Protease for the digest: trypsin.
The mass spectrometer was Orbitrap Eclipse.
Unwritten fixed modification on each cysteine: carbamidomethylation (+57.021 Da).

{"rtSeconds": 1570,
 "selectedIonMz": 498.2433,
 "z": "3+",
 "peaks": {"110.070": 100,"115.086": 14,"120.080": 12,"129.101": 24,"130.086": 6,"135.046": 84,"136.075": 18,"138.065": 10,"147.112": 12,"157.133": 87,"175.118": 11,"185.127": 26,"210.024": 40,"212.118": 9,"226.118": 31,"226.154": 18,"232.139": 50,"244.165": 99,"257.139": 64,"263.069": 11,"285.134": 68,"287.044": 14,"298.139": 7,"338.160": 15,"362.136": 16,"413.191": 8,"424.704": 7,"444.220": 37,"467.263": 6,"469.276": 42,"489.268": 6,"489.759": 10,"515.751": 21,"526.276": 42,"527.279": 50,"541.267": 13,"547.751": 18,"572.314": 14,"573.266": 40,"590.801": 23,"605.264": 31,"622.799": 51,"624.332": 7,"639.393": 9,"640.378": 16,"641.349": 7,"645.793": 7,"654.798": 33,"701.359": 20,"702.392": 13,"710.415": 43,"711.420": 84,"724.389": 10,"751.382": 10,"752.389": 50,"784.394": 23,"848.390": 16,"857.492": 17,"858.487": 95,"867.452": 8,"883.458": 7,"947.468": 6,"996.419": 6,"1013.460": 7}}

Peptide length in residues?
Number of residues: 13.

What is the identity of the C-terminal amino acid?
Residue: arginine (R).

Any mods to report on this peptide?
Yes, it is modified: oxidation on M5 and oxidation on M7.

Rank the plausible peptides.
1. AIVDM(ox)VM(ox)EKPDGR: secure

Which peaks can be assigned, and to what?
a2 at 157.13; y11-CH4SO++ at 622.80; y2 at 232.14; y10-CH4SO++ at 573.27; y4 at 444.22; y11++ at 654.80; y10++ at 605.26; b2 at 185.13; y7-CH4SO at 784.39; y9-CH4SO++ at 515.75; y6 at 701.36; y9++ at 547.75; internal VDM(ox) at 362.14; y7 at 848.39; y5 at 572.31; y1 at 175.12; y7++ at 424.70; y11-H2O++ at 645.79; y8-CH4SO at 883.46; y8 at 947.47
Probably co-isolated: HFAGLPQPK [z=2] - y1 at 147.11; y2 at 244.17; b2 at 285.13; b4 at 413.19; y4 at 469.28; b5 at 526.28; y7 at 710.42; b7 at 751.38; y8 at 857.49